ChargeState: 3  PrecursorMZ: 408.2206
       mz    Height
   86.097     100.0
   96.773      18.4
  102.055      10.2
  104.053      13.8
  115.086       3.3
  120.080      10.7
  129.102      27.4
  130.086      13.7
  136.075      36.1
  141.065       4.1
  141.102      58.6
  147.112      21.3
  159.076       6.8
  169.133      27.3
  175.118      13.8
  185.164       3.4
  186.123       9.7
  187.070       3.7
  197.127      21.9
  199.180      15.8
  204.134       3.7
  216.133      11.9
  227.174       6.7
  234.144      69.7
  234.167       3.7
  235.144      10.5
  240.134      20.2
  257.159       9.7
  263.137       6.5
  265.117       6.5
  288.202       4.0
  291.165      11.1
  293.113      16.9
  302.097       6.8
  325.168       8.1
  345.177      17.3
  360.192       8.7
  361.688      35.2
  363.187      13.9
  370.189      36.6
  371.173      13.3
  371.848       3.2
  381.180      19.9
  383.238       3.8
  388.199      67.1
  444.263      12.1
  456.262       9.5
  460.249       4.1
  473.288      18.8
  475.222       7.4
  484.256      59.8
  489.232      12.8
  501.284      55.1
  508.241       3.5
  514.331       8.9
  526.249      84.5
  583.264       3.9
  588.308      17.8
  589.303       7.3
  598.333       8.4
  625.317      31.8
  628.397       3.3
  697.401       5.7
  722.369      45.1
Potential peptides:
1) [Carbamidomethyl]-KAMLPVYESK: 0.80
2) K[Carbamidomethyl]AMLPVYESK: 0.10
The doubt is over which residue is modified.
Measured neutral mass: 1221.640 Da
Identified fragments (best match): 86.097 -> L/I immonium; 526.249 -> y(4); 234.144 -> y(2); 388.199 -> b(3); 484.256 -> b(4)-NH3; 501.284 -> b(4); 722.369 -> y(6); 370.189 -> b(3)-H2O; 136.075 -> Y immonium; 361.688 -> y(6)++; 625.317 -> y(5); 129.102 -> y(1)-H2O; 169.133 -> int PV-CO; 197.127 -> int PV; 147.112 -> y(1); 240.134 -> b(2)-NH3; 473.288 -> a(4); 345.177 -> y(3)-H2O; 293.113 -> int YE; 363.187 -> y(3); 104.053 -> M immonium; 130.086 -> y(1)-NH3; 371.173 -> b(3)-NH3; 489.232 -> int PVYE; 216.133 -> y(2)-H2O; 120.080 -> b(2)-H2O++; 235.144 -> int VY-CO; 102.055 -> E immonium; 186.123 -> b(1); 257.159 -> b(2); 360.192 -> int PVY; 598.333 -> b(5); 263.137 -> int VY; 265.117 -> int YE-CO; 697.401 -> b(6); 508.241 -> y(4)-H2O

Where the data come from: Sample details: organism: Synechococcus; treatment: cyanophage infection. Protease: trypsin. Run on Q Exactive, fragmented with HCD.